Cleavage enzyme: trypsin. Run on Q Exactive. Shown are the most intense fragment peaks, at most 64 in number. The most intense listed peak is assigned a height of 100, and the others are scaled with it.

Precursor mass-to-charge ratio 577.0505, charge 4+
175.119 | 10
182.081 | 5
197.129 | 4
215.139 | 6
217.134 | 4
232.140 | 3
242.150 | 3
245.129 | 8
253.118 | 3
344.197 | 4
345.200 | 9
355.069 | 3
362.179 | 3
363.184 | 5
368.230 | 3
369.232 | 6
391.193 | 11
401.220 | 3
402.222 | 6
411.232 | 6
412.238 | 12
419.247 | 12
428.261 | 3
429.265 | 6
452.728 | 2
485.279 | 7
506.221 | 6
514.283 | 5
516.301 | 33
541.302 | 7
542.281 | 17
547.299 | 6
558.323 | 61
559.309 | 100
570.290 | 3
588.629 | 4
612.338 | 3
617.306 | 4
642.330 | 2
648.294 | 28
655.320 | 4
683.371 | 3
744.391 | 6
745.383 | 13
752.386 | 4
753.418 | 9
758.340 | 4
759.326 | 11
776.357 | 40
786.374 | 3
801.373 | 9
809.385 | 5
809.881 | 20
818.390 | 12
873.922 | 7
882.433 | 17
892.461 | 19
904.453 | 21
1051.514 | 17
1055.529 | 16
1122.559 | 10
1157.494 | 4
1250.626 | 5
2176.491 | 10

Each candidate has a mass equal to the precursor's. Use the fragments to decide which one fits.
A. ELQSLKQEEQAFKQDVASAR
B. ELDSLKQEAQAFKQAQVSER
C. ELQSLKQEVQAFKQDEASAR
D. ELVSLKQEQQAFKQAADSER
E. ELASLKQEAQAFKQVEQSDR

D

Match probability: 99%
Interpreted peaks: 175.119 -> y1; 215.139 -> a2; 391.193 -> y3; 452.728 -> y8²⁺; 506.221 -> y4; 588.629 -> y15³⁺; 617.306 -> y11-NH3²⁺; 648.294 -> y6; 758.340 -> y7-H2O; 759.326 -> y7-NH3; 776.357 -> y7; 809.385 -> y14-H2O²⁺; 809.881 -> y14-NH3²⁺; 818.390 -> y14²⁺; 873.922 -> y15-NH3²⁺; 882.433 -> y15²⁺; 904.453 -> y8; 1051.514 -> y9; 1122.559 -> y10; 1250.626 -> y11